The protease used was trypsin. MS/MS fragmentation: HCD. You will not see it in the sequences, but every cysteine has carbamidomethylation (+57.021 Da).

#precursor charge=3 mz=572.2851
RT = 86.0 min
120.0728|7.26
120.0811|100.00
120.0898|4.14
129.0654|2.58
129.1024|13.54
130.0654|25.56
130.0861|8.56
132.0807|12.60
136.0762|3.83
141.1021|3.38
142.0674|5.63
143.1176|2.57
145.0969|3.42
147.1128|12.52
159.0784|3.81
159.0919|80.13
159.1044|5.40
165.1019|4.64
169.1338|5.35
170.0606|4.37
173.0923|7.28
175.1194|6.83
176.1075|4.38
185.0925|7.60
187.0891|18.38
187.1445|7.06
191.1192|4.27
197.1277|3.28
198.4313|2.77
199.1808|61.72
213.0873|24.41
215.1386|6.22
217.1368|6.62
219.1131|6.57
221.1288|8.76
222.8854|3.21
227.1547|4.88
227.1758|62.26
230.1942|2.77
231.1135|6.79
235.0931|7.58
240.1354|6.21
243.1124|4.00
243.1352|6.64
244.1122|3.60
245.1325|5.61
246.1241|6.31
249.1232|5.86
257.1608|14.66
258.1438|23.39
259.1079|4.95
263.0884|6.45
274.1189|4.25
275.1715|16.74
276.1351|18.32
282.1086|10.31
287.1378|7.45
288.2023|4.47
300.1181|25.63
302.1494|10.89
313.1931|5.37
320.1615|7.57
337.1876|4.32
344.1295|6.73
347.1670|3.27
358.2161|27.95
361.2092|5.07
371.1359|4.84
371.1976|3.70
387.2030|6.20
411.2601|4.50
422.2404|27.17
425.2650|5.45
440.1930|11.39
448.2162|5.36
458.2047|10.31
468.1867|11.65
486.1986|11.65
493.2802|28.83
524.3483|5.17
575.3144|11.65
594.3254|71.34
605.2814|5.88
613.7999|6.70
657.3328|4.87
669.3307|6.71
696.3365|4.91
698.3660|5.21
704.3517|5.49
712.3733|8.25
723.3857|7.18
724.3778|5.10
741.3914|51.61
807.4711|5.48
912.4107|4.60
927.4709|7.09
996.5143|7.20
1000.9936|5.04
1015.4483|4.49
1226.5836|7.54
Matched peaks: y1 (147.1128), y2 (275.1715), y3 (422.2404), y4 (493.2802), y5 (594.3254), y6 (741.3914), y6^2 (371.1976), y7 (927.4709), y10 (1226.5836), y10^2 (613.7999), b2 (227.1758), b3 (358.2161), y1-18 (129.1024), y1-17 (130.0861), y2-18 (257.1608), y2-17 (258.1438), y6-18 (723.3857), y10-17^2 (605.2814), a2 (199.1808), int. TA-28 (145.0969), int. TA (173.0923), int. PD-28 (185.0925), int. AF-28 (191.1192), int. PD (213.0873), int. LM-28 (217.1368), int. AF (219.1131), int. FT-28 (221.1288), int. FT-18 (231.1135), int. MM-28 (235.0931), int. LM (245.1325), int. SW-28 (246.1241), int. FT (249.1232), int. MM (263.0884), int. SW (274.1189), int. FQ (276.1351), int. PDS-18 (282.1086), int. PDS (300.1181), int. FTA-18 (302.1494), int. FTA (320.1615), int. MPD (344.1295), int. TAFQ (448.2162), int. PDSW (486.1986), imm F (120.0811), imm W (159.0919)
Leading candidate: LLMMPDSWFTAFQK - 0.99
Mods: none
Molecular formula: C81H119N17O20S2
Monoisotopic mass: 1713.8259 Da
Error: +4.4 ppm
Bond coverage: 10 of 13
Measured neutral mass: 1713.833 Da